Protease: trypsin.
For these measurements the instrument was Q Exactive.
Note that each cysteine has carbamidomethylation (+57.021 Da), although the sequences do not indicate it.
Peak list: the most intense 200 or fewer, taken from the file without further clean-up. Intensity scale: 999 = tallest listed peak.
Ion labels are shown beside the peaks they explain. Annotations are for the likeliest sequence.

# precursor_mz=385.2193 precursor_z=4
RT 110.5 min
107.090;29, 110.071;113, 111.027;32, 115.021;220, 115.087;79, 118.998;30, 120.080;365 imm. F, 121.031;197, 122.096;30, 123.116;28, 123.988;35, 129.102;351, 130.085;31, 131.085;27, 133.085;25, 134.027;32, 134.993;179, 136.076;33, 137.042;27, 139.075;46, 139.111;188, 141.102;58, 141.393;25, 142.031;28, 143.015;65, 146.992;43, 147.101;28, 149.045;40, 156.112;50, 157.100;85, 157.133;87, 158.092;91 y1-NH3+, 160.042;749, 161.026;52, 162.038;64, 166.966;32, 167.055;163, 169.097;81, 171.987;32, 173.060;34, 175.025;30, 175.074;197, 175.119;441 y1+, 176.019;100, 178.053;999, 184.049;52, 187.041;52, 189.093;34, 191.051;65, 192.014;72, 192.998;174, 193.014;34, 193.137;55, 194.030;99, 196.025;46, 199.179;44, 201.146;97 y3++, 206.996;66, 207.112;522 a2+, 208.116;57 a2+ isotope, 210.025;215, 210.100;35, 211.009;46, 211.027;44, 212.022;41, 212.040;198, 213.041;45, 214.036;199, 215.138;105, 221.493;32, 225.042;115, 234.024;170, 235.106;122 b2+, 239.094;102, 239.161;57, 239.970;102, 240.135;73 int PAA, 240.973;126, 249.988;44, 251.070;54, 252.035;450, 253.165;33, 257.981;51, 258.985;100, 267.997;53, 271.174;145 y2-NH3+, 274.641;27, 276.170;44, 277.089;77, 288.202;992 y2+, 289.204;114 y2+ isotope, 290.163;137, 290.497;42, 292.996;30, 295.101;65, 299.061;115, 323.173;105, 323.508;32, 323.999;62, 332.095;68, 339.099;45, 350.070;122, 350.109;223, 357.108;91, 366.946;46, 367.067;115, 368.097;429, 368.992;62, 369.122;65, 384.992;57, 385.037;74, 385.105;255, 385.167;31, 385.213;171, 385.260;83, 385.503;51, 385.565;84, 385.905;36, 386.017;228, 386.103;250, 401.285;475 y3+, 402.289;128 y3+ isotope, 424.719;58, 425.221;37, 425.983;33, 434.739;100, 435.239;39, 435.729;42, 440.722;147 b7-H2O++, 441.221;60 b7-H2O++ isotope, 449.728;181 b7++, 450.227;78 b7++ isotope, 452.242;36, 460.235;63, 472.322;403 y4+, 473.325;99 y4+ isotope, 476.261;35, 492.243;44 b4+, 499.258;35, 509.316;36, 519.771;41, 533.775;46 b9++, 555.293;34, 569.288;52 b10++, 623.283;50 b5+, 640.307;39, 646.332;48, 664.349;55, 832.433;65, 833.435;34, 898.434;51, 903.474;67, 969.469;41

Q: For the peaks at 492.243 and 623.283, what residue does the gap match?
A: Taking the difference yields 131.040, in agreement with methionine (M), residue mass 131.040.

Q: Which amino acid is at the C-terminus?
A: R (arginine).

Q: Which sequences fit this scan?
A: SFKEMKFPAAILR (prob. 99%)

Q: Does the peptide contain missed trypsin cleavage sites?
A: 2 missed: after K3 and K6.